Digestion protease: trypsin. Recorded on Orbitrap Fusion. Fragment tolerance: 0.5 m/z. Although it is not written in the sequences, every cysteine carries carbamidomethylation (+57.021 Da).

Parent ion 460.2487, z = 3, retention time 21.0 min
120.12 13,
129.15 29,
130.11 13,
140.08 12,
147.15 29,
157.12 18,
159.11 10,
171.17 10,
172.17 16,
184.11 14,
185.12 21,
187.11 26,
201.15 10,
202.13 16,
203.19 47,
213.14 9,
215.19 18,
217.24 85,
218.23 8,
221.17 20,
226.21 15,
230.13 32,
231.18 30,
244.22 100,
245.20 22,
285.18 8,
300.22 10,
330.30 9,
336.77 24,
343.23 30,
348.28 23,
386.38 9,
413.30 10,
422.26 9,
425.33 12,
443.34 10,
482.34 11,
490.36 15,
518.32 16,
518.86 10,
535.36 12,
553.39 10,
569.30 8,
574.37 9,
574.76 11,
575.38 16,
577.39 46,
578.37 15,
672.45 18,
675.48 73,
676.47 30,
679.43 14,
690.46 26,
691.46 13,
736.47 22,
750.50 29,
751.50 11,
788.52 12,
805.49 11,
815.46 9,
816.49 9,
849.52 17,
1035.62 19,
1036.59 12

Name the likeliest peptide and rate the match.
TEIGEVAEQFKK
ID confidence: confident

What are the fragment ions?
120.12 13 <imm F>,
129.15 29 <y(1)-H2O>,
130.11 13 <?>,
140.08 12 <?>,
147.15 29 <y(1)>,
157.12 18 <?>,
159.11 10 <?>,
171.17 10 <?>,
172.17 16 <?>,
184.11 14 <?>,
185.12 21 <?>,
187.11 26 <?>,
201.15 10 <?>,
202.13 16 <?>,
203.19 47 <a(2)>,
213.14 9 <b(2)-H2O>,
215.19 18 <?>,
217.24 85 <?>,
218.23 8 <?>,
221.17 20 <?>,
226.21 15 <?>,
230.13 32 <?>,
231.18 30 <?>,
244.22 100 <?>,
245.20 22 <?>,
285.18 8 <?>,
300.22 10 <?>,
330.30 9 <?>,
336.77 24 <?>,
343.23 30 <?>,
348.28 23 <?>,
386.38 9 <?>,
413.30 10 <?>,
422.26 9 <y(3)>,
425.33 12 <y(7)++>,
443.34 10 <?>,
482.34 11 <?>,
490.36 15 <?>,
518.32 16 <y(9)++>,
518.86 10 <?>,
535.36 12 <?>,
553.39 10 <?>,
569.30 8 <?>,
574.37 9 <?>,
574.76 11 <?>,
575.38 16 <?>,
577.39 46 <?>,
578.37 15 <?>,
672.45 18 <?>,
675.48 73 <?>,
676.47 30 <?>,
679.43 14 <y(5)>,
690.46 26 <?>,
691.46 13 <?>,
736.47 22 <?>,
750.50 29 <y(6)>,
751.50 11 <y(6) isotope>,
788.52 12 <?>,
805.49 11 <?>,
815.46 9 <?>,
816.49 9 <?>,
849.52 17 <y(7)>,
1035.62 19 <y(9)>,
1036.59 12 <y(9) isotope>

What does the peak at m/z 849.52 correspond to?
The ion at m/z 849.52 is y(7), corresponding to the last 7 residues (VAEQFKK), charge 1+.